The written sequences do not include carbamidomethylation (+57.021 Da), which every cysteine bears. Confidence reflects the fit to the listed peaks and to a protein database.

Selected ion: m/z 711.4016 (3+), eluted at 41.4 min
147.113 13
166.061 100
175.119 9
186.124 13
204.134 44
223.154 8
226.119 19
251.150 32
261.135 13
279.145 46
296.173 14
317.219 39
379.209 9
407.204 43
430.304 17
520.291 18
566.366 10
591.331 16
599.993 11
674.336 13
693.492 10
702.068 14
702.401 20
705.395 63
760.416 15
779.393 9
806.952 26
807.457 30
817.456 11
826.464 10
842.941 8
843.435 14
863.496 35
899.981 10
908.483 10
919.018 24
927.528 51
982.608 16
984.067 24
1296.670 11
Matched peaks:
y1 147.113
b1 166.061
y2-18 186.124
y2 204.134
a2 251.150
b2-18 261.135
b2 279.145
y3 317.219
a3 379.209
b3 407.204
y4 430.304
b4 520.291
b5 591.331
b11^2 674.336
parent-18^3 705.395
b13-17^2 779.393
y14^2 806.952
y14^2 13C 807.457
b14-18^2 842.941
b14-17^2 843.435
y15^2 863.496
b15-17^2 899.981
b15^2 908.483
y16-17^2 919.018
y16^2 927.528
y17^2 984.067
Sequence: (fo)-HLQLAIRNDEELNKLLGK, probability 90%
Mods: formylation on the N-terminus; Formula: C93H158N28O29; Backbone bonds with an ion: 10 of 17; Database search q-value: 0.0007; Precursor neutral mass: 2131.183 Da; Residues the ladder does not order: I6-E11, L12-K14

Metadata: Species sampled: Mus musculus. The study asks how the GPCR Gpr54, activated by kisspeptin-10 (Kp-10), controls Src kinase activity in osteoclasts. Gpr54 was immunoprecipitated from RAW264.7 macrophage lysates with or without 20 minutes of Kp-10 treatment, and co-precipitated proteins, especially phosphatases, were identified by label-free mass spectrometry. Conditions of this sample: strain: RAW264.7; material: macrophage cell line whole-cell lysate; time: 20 minutes; extract: anti-Gpr54 immunoprecipitation, on-bead tryptic digest. Cleaved with trypsin. The peptide ions were fragmented by HCD; the mass spectrometer was Q Exactive.